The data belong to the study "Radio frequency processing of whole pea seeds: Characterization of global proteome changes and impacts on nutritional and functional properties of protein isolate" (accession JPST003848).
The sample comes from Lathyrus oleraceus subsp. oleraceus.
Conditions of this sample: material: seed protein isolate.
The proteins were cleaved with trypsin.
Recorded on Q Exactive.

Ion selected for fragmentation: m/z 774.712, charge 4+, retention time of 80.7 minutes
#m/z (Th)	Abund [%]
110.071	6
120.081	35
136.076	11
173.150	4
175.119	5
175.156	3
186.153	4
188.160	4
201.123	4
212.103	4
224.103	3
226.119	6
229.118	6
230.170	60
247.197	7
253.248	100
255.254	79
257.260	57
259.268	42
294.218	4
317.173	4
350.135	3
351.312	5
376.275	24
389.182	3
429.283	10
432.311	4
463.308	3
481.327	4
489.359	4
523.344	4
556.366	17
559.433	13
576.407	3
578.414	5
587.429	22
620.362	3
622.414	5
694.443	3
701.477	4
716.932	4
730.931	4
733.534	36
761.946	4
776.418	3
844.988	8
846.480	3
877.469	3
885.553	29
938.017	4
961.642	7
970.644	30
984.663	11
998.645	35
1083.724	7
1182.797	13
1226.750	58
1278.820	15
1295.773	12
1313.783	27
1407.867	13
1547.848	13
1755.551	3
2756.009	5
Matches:
1. [TMT6plex]-K[TMT6plex]PGGSLIDSFLDEGFILDK[TMT6plex]K[TMT6plex] (confidence 0.99)
Modified residues: a TMT 6/10/11-plex tag on the N-terminus, a TMT 6/10/11-plex tag on K1, a TMT 6/10/11-plex tag on K19 and a TMT 6/10/11-plex tag on K20
Theoretical neutral mass: 3094.8090 Da
Share of listed intensity explained: 50%
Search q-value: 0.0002
Protein: CCT-beta (KIW84_034237, A0A9D4XY30)
Position in protein: 199-218
Species: Pisum sativum
Residues whose order the peaks leave open: P2-S5, F15-I16, L17-D18
What each peak is: {"Imm-F": 120.081, "PGG internal": 212.103, "tag ion": 230.170, "b1²⁺": 294.218, "DSF internal": 350.135, "y1": 376.275, "y4²⁺": 481.327, "b7²⁺": 556.366, "a1": 559.433, "b1": 587.429, "b10²⁺": 730.931, "y2": 733.534, "y9²⁺": 761.946, "b12²⁺": 844.988, "b5": 885.553, "b14²⁺": 938.017, "y4": 961.642, "a6": 970.644, "b6": 998.645, "b8": 1226.750, "y7": 1278.820, "b9-H2O": 1295.773, "b9": 1313.783, "y8": 1407.867}